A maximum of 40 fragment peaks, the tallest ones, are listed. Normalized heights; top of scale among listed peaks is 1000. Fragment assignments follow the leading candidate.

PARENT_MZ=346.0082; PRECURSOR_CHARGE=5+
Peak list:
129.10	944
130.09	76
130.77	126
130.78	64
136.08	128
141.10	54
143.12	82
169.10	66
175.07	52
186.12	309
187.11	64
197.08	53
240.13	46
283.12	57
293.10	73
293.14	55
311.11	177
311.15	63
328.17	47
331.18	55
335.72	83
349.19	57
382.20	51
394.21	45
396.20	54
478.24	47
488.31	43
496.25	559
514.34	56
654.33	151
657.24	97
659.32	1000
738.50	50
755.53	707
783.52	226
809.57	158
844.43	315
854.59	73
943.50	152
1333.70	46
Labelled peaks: {"496.25": "y4", "659.32": "y5", "394.21": "y6^2+", "844.43": "y7", "943.50": "y8", "514.34": "b4", "335.72": "b6^2+", "783.52": "b7", "478.24": "y4-H2O", "755.53": "a7", "349.19": "internal GKY", "136.08": "Imm-Y"}
First choice: RTKKVGIVGKYGTRY [0.99]
Modifications: none; Formula: C78H132N24O20; Cleavages seen: 7 of 14; From protein: Large ribosomal subunit protein eL43 (RPL37A, P61513); Organism: Homo sapiens

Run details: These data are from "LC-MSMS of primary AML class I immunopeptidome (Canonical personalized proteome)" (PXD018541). Organism of origin: Homo sapiens. Recorded for this sample: material: leukemic blasts; clinical group: acute myeloid leukemia; extract: MHC class I peptides. Protease: none. The experiment used Q Exactive HF as its mass spectrometer.